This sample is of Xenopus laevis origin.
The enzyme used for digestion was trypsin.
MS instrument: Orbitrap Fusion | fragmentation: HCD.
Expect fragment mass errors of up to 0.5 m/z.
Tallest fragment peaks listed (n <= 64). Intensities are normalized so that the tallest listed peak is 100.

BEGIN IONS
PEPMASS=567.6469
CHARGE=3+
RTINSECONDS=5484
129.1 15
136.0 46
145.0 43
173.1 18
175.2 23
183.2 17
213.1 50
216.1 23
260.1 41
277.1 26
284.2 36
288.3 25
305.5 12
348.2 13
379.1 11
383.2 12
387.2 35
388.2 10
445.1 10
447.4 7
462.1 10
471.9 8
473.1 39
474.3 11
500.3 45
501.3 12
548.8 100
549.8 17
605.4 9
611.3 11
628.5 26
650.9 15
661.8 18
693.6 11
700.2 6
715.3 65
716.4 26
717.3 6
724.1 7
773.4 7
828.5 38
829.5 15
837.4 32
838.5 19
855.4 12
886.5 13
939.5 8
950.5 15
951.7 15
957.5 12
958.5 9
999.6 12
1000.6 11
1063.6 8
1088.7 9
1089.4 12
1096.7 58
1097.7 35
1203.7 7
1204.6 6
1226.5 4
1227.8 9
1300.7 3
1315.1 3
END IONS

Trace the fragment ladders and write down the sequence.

Since the precursor at m/z 567.6469 has charge 3+, its neutral mass is 1699.919 Da.

For the y series, read from the C-terminus and start from water plus a proton (19.018):
y1 175.2: +156.2 = R
y2 288.3: +113.1 = L/I
y3 387.2: +98.9 = V
y4 500.3: +113.1 = L/I
y5 628.5: +128.2 = K/Q
y6 715.3: +86.8 = S
y7 828.5: +113.2 = L/I
y8 957.5: +129.0 = E
y9 1088.7: +131.2 = M
y10 1203.7: +115.0 = D
y11 1300.7: +97.0 = P
Spacing between the final y ion and MH+: 400.2 = unidentified residues

That gives <gap 400.2>PDMELS(K/Q)LVLR; these steps do not settle the rest. Leu and Ile weigh the same, so both are written L.

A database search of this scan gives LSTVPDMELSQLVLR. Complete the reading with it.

- LSTV: calculated 400.232, observed 400.2
The whole peptide comes to 1699.918 Da, against 1699.919 measured.

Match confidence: 0.99
What each peak is: y2^2+ at 145.0, a2 at 173.1, y1 at 175.2, b2-H2O at 183.2, b3-H2O at 284.2, y2 at 288.3, b4-H2O at 383.2, y3 at 387.2, y3 13C at 388.2, y4 at 500.3, y4 13C at 501.3, y5-NH3 at 611.3, y5 at 628.5, y11^2+ at 650.9, y12^2+ at 700.2, y6 at 715.3, y6 13C at 716.4, y7 at 828.5, y7 13C at 829.5, b8-H2O at 855.4, y8 at 957.5, y9 at 1088.7, y10 at 1203.7, y10 13C at 1204.6, y11 at 1300.7